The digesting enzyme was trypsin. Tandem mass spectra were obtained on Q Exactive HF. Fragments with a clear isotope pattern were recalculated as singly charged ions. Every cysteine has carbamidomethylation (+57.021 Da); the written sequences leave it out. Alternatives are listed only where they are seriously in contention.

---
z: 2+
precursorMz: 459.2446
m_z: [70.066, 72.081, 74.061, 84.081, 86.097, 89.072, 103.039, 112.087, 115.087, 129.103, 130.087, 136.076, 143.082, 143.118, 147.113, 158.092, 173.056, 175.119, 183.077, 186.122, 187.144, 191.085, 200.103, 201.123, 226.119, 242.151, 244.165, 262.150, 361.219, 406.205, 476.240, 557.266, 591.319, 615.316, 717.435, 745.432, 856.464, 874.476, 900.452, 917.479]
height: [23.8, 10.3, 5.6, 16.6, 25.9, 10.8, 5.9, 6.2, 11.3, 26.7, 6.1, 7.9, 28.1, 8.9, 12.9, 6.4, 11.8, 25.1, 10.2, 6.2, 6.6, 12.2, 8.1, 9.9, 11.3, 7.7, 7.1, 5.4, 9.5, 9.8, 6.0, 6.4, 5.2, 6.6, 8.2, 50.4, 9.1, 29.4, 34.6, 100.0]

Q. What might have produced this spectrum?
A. (carb)-EIRDVSR
Assignment confidence: 0.85

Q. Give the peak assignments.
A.
* 175.119 = y1
* 262.150 = y2
* 361.219 = y3
* 476.240 = y4
* 745.432 = y6
* 173.056 = b1
* 557.266 = b4
* 158.092 = y1-NH3
* 615.316 = y5-NH3
* 917.479 = prec
* 72.081 = Imm-V
* 86.097 = Imm-L/I
* 112.087 = Imm-R-NH3

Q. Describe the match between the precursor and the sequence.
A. That is an error of +2.2 ppm, since the calculated m/z is 459.2436.